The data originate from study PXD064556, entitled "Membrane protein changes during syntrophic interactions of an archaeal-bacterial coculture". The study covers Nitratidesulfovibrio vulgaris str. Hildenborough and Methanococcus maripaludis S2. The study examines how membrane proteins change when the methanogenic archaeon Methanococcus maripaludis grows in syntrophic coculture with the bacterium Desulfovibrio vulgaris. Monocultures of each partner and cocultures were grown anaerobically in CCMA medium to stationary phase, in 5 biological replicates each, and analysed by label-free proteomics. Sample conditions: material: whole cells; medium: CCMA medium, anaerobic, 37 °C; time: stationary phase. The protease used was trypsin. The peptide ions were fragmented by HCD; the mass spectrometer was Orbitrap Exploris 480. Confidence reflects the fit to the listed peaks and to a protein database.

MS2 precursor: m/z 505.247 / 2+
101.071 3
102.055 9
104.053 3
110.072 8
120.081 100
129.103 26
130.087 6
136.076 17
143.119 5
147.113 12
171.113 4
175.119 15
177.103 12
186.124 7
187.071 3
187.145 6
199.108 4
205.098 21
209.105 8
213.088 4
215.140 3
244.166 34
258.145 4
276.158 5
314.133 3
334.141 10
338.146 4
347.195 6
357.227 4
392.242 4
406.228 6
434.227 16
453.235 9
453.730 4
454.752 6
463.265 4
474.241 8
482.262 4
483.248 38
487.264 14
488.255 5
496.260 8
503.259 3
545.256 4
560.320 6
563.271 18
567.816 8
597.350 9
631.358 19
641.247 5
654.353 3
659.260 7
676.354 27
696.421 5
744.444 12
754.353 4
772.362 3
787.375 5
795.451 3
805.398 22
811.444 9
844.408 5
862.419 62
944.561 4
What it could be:
* FGELESAEK: 0.99
Monoisotopic mass: 1008.4764 Da
Matched intensity: 53%
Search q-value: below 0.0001
Source protein: Mechanosensitive ion channel family protein (DVU_1544, Q72BU0)
Position in protein: 147-155
Species: Nitratidesulfovibrio vulgaris
Residues the ladder does not order: none
Fragment annotation:
* 147.113 = y1
* 276.158 = y2
* 347.195 = y3
* 434.227 = y4
* 563.271 = y5
* 676.354 = y6
* 805.398 = y7
* 862.419 = y8
* 205.098 = b2
* 334.141 = b3
* 129.103 = y1-H2O
* 130.087 = y1-NH3
* 258.145 = y2-H2O
* 209.105 = y4-NH3++
* 545.256 = y5-H2O
* 844.408 = y8-H2O
* 177.103 = a2
* 187.071 = int. GE
* 102.055 = imm(E)
* 120.081 = imm(F)
Likely also present: AHEYASILAARGEK/3 at m/z 505.94, with b3 338.146, y5 560.320, y6 631.358, y7 744.444, b7 772.362, y9 944.561